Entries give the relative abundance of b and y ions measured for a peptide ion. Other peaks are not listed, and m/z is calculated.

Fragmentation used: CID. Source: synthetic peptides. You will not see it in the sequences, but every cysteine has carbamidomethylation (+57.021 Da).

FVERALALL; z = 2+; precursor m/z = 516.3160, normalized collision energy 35
245.186 / 15% (y2)
247.144 / 4% (b2)
316.223 / 10% (y3)
376.187 / 1% (b3)
393.248 / 2% (y7++)
394.227 / 14% (b7++)
429.307 / 3% (y4)
442.782 / 1% (y8++)
450.769 / 100% (b8++)
500.344 / 3% (y5)
532.288 / 4% (b4)
603.325 / 4% (b5)
656.445 / 3% (y6)
716.409 / 36% (b6)
785.488 / 17% (y7)
787.446 / 57% (b7)
900.530 / 41% (b8)

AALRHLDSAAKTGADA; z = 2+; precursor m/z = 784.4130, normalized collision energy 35
412.267 / 4% (b4)
434.188 / 5% (y5)
468.257 / 3% (b9++)
503.775 / 4% (b10++)
510.254 / 2% (y11++)
549.326 / 3% (b5)
562.283 / 10% (y6)
567.823 / 9% (b11++)
618.346 / 26% (b12++)
633.320 / 6% (y7)
646.857 / 7% (b13++)
662.410 / 8% (b6)
682.376 / 23% (b14++)
704.357 / 13% (y8)
713.376 / 4% (y14++)
739.889 / 100% (b15++)
748.894 / 16% (y15++)
777.437 / 24% (b7)
791.389 / 7% (y9)
864.469 / 2% (b8)
906.416 / 4% (y10)
935.506 / 14% (b9)
1006.543 / 24% (b10)
1019.500 / 1% (y11)
1134.638 / 18% (b11)
1156.559 / 2% (y12)

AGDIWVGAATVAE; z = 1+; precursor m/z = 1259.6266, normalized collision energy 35
618.309 / 8% (y7)
642.325 / 8% (b6)
699.346 / 8% (b7)
717.378 / 8% (y8)
770.383 / 29% (b8)
841.420 / 75% (b9)
903.457 / 17% (y9)
942.468 / 46% (b10)
1041.536 / 100% (b11)
1112.573 / 58% (b12)
1131.568 / 8% (y11)
1188.589 / 12% (y12)

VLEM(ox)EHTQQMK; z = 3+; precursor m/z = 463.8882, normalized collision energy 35
213.160 / 13% (b2)
451.213 / 2% (y7++)
524.731 / 7% (y8++)
589.252 / 100% (y9++)
635.318 / 1% (y5)
645.794 / 36% (y10++)

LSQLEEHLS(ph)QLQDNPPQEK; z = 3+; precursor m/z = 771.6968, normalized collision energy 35
276.155 / 3% (y2)
329.182 / 3% (b3)
356.685 / 2% (y6++)
404.214 / 1% (y3)
414.198 / 2% (y7++)
442.266 / 3% (b4)
478.228 / 8% (y8++)
501.267 / 13% (y4)
534.770 / 5% (y9++)
571.309 / 5% (b5)
598.320 / 100% (y5)
623.279 / 5% (b10++)
679.821 / 8% (b11++)
682.298 / 3% (y11++)
700.351 / 2% (b6)
712.362 / 24% (y6)
738.840 / 3% (y12++)
743.851 / 46% (b12++)
801.364 / 22% (b13++)
807.370 / 4% (y13++)
827.389 / 46% (y7)
837.410 / 4% (b7)
858.385 / 40% (b14++)
871.891 / 7% (y14++)
906.912 / 5% (b15++)
936.412 / 5% (y15++)
950.494 / 5% (b8)
955.448 / 18% (y8)
992.954 / 12% (y16++)
1019.468 / 4% (b17++)
1056.984 / 2% (y17++)
1068.532 / 2% (y9)
1083.989 / 8% (b18++)
1100.500 / 4% (y18++)
1245.551 / 4% (b10)
1358.635 / 6% (b11)
1715.764 / 1% (b14)

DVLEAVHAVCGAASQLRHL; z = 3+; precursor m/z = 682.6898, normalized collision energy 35
215.103 / 9% (b2)
269.161 / 6% (y2)
328.187 / 6% (b3)
377.222 / 4% (y6++)
412.741 / 6% (y7++)
425.262 / 10% (y3)
448.259 / 1% (y8++)
457.229 / 6% (b4)
467.753 / 3% (b9++)
476.770 / 2% (y9++)
528.266 / 9% (b5)
538.346 / 16% (y4)
547.769 / 3% (b10++)
556.785 / 6% (y10++)
576.279 / 15% (b11++)
606.319 / 10% (y11++)
611.798 / 85% (b12++)
627.335 / 7% (b6)
641.838 / 25% (y12++)
647.316 / 6% (b13++)
666.405 / 11% (y5)
690.832 / 1% (b14++)
710.367 / 70% (y13++)
753.437 / 25% (y6)
754.862 / 13% (b15++)
759.902 / 49% (y14++)
764.394 / 6% (b7)
795.420 / 74% (y15++)
811.404 / 4% (b16++)
824.474 / 17% (y7)
835.431 / 7% (b8)
859.941 / 90% (y16++)
889.454 / 35% (b17++)
895.511 / 4% (y8)
916.483 / 100% (y17++)
934.499 / 12% (b9)
952.532 / 8% (y9)
957.984 / 19% (b18++)
1094.530 / 3% (b10)
1112.563 / 7% (y10)
1151.551 / 4% (b11)
1211.631 / 3% (y11)
1222.589 / 4% (b12)
1282.668 / 2% (y12)
1293.626 / 2% (b13)

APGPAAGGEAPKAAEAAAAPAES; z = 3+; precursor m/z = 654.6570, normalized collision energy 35
403.182 / 19% (y4)
474.219 / 5% (y5)
592.301 / 2% (y13++)
616.294 / 1% (y7)
638.320 / 1% (b15++)
673.839 / 2% (b16++)
708.331 / 3% (b9)
709.357 / 6% (b17++)
744.876 / 18% (b18++)
779.368 / 4% (b10)
780.394 / 100% (b19++)
864.439 / 10% (b21++)
928.961 / 4% (b22++)